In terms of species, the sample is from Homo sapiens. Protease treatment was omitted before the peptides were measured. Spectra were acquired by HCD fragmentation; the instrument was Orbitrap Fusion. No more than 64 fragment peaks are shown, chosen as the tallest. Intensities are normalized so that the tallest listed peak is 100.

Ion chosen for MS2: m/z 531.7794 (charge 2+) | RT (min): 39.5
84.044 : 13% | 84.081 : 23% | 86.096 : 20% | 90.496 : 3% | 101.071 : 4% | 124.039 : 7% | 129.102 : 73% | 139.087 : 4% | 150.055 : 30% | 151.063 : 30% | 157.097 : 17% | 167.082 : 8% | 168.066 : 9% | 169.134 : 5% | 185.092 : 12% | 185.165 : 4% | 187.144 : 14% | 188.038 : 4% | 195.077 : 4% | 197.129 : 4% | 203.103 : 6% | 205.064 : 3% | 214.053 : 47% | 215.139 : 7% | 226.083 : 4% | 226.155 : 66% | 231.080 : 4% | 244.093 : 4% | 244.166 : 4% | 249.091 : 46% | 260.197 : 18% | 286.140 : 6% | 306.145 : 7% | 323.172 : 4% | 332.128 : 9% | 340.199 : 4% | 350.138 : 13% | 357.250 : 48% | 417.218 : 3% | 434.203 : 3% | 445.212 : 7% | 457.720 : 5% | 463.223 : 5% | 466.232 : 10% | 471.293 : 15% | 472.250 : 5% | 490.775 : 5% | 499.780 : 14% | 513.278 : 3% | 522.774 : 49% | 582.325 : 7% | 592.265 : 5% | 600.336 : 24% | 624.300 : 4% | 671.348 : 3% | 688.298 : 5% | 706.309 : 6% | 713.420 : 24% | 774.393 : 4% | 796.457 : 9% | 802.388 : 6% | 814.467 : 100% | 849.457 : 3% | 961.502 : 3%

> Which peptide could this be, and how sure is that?
- TM[Oxidation]TIENPKL - 99%

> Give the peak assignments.
m/z 260.197: y2
m/z 357.250: y3
m/z 471.293: y4
m/z 600.336: y5
m/z 713.420: y6
m/z 814.467: y7
m/z 961.502: y8
m/z 249.091: b2
m/z 350.138: b3
m/z 463.223: b4
m/z 592.265: b5
m/z 706.309: b6
m/z 466.232: b8^2+
m/z 582.325: y5-H2O
m/z 796.457: y7-H2O
m/z 472.250: y8-H2O^2+
m/z 185.092: b2-CH4SO
m/z 231.080: b2-H2O
m/z 286.140: b3-CH4SO
m/z 332.128: b3-H2O
m/z 445.212: b4-H2O
m/z 688.298: b6-H2O
m/z 457.720: b8-NH3^2+
m/z 499.780: parent-CH4SO^2+
m/z 522.774: parent-H2O^2+
m/z 187.144: int(TI-CO)
m/z 197.129: int(TI-H2O)
m/z 215.139: int(TI)
m/z 226.083: int(EN-H2O)
m/z 226.155: int(PK)
m/z 244.093: int(EN)
m/z 340.199: int(NPK)
m/z 84.044: Imm-E-H2O
m/z 84.081: Imm-K-NH3
m/z 86.096: Imm-L/I

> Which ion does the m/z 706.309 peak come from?
m/z 706.309 is due to b6, that is, the first 6 residues (TMTIEN), charge 1+.